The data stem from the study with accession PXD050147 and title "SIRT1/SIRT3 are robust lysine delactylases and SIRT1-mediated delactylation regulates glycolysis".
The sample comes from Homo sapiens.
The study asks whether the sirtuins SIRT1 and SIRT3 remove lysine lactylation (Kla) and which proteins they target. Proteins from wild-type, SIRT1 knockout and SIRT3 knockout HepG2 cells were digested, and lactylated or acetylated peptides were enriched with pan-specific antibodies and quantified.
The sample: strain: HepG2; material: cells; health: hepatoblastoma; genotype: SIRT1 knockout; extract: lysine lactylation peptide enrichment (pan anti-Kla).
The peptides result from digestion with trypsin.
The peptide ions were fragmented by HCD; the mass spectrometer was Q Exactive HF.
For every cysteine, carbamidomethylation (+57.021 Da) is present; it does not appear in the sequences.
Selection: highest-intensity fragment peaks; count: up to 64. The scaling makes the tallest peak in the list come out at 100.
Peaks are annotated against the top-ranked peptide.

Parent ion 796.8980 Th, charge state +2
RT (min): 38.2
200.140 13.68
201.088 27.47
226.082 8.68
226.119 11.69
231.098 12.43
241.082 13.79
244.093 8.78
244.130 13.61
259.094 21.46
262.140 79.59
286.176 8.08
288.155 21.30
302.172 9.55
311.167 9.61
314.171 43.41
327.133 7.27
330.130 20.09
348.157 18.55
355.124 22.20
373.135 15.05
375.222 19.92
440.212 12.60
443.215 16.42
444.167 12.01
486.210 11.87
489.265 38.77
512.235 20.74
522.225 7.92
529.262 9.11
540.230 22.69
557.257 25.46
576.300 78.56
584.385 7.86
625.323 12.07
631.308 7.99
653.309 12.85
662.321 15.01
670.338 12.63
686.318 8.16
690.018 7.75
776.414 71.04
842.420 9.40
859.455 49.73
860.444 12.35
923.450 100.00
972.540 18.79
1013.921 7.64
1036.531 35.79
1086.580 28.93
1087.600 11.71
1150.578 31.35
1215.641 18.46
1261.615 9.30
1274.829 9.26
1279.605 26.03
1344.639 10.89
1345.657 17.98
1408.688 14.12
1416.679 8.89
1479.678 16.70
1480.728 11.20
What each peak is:
201.088 → internal AE
226.082 → internal EN-H2O
231.098 → internal EE-CO
241.082 → internal EE-H2O
244.093 → internal EN
244.130 → y2-H2O
259.094 → internal EE
262.140 → y2
286.176 → a3
288.155 → internal K[Lactyl]S
314.171 → b3
330.130 → internal AEE
348.157 → internal M[Oxidation]K[Lactyl]
355.124 → internal EEN-H2O
373.135 → internal EEN
375.222 → y3
443.215 → b4
489.265 → y4
529.262 → a5
540.230 → b5-NH3
557.257 → b5
576.300 → y5
631.308 → y10-H2O^2+
653.309 → b6-NH3
670.338 → b6
776.414 → y6
859.455 → y7-CH4SO
923.450 → y7
972.540 → y8-CH4SO
1036.531 → y8
1086.580 → y9-CH4SO
1150.578 → y9
1261.615 → y10-H2O
1279.605 → y10
1479.678 → y12
Best candidate: IAEENIM[Oxidation]K[Lactyl]SNIDK
Chance of being right: 0.75
Observed mass: 1591.781 Da